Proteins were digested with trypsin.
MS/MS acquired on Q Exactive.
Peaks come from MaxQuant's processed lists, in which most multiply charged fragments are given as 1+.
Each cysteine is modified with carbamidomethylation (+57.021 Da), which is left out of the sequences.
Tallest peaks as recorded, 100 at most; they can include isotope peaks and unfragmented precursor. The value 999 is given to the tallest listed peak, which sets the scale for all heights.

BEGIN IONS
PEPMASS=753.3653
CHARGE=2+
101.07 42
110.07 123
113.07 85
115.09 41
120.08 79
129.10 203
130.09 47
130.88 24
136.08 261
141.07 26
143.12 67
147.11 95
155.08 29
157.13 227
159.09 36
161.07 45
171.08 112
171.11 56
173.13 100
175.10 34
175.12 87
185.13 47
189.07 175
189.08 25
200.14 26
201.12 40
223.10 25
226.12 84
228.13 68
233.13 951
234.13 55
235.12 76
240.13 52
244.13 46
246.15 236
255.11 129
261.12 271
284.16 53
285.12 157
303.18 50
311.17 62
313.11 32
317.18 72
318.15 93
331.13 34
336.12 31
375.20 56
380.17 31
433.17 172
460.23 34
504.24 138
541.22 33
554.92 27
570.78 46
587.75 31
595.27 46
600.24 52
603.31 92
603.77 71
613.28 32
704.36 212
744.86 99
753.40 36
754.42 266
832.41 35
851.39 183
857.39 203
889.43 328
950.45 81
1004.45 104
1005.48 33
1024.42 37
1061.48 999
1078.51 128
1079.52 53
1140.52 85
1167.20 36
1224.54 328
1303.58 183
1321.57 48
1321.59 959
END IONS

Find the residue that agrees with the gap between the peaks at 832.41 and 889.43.
The separation is 57.02, consistent with glycine (G) at residue mass 57.02.

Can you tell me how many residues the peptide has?
Number of residues: 14.

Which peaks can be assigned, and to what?
175.12 is y(1) +R | 246.15 is y(2) +A | 375.20 is y(3) +E | 504.24 is y(4) +E | 603.31 is y(5) +V | 704.36 is y(6) +T | 832.41 is y(7) +Q | 889.43 is y(8) +G | 1004.45 is y(9) +D | 1061.48 is y(10) +G | 1224.54 is y(11) +Y | 1321.59 is y(12) +P | 185.13 is b(2) +AL | 603.77 is y(11)-H2O++ | 1303.58 is y(12)-H2O | 157.13 is a(2) | 173.13 is TV-CO internal | 201.12 is TV internal | 233.13 is PY-CO internal | 261.12 is PY internal | 336.12 is YGD internal | 433.17 is PYGD internal | 101.07 is imm. Q | 136.08 is imm. Y | 234.13 is PY-CO internal isotope

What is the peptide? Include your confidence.
ALPYGDGQTVEEAR
Conf.: very high